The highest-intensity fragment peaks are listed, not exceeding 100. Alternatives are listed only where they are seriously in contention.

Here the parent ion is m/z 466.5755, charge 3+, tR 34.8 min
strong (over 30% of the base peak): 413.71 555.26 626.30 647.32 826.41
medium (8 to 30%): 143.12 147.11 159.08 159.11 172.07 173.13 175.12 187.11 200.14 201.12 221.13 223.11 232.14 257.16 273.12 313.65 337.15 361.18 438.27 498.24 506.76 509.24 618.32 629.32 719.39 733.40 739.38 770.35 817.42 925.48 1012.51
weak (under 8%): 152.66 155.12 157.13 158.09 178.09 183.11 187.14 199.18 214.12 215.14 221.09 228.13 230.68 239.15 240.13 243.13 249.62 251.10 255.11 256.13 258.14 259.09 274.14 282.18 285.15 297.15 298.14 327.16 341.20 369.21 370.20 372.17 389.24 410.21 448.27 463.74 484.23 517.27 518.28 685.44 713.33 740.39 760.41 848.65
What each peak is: {"y1 +R": 175.12, "y2 +G": 232.14, "y3 +E": 361.18, "y4 +H": 498.24, "y4++": 249.62, "y5 +G": 555.26, "y6 +A": 626.30, "y6++": 313.65, "y7 +L": 739.38, "y7++": 370.20, "y8 +S": 826.41, "y8++": 413.71, "y9 +V": 925.48, "y10 +S": 1012.51, "y10++": 506.76, "b2 +TG": 159.08, "b3 +N": 273.12, "y1-NH3": 158.09, "b3-H2O": 255.11, "int SV-CO": 159.11, "int GN": 172.07, "int LS-CO": 173.13, "int LS-H2O": 183.11, "int SV": 187.11, "int NL-CO": 200.14, "int LS": 201.12, "int NL": 228.13, "int GNL": 285.15}
Top candidate: TGNLSVSLAGHEGR, 0.99
Formula: C57H96N20O21
Theoretical neutral mass: 1396.7059 Da
Precursor error: -0.9 ppm
Cleavages seen: 12 of 13
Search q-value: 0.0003
Observed mass: 1396.705 Da
Order taken from the database: T1-G2

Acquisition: Source species: Arabidopsis thaliana. Proteolytic enzyme: trypsin.